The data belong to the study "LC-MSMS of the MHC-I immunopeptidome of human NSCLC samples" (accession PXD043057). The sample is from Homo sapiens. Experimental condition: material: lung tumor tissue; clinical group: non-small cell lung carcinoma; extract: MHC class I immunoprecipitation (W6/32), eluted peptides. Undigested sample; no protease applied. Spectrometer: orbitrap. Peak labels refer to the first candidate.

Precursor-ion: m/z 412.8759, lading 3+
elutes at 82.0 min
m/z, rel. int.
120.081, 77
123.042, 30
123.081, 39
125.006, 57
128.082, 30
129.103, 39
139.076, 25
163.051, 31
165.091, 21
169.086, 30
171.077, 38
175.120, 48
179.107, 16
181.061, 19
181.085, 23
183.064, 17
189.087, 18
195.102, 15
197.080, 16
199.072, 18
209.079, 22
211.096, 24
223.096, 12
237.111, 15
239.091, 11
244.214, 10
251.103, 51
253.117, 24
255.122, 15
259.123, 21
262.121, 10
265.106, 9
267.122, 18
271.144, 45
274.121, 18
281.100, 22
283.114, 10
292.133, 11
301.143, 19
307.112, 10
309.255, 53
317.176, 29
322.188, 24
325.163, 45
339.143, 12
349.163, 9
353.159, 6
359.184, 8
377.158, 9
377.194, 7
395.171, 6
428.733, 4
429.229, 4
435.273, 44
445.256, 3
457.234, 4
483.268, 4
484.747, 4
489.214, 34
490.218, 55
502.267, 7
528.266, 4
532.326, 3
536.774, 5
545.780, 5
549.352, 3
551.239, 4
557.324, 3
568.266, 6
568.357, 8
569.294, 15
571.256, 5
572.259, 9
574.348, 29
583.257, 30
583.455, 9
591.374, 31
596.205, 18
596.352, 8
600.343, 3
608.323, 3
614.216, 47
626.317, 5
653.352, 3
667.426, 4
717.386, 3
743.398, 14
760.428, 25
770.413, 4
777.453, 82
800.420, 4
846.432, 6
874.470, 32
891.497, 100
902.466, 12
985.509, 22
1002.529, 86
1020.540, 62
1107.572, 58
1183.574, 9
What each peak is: 120.081 is imm(F); 175.120 is y1; 189.087 is a2; 199.072 is b2-H2O; 322.188 is y2; 435.273 is y3; 457.234 is int(NWR); 545.780 is y8-NH3^2+; 574.348 is y4-NH3; 591.374 is y4; 760.428 is y5-NH3; 777.453 is y5; 874.470 is y6-NH3; 891.497 is y6; 1002.529 is y7-H2O; 1020.540 is y7; 1107.572 is y8
Possible sequences:
1. ESENWRIFR, almost certain
Modifications: none | Monoisotopic mass: 1235.6047 Da | Precursor error: +0.9 ppm | Matched intensity: 35% | Bonds covered: 8 of 8 | From protein: GRB10-interacting GYF protein 2 (GIGYF2, Q6Y7W6) | Location: 200-208 | Organism: Homo sapiens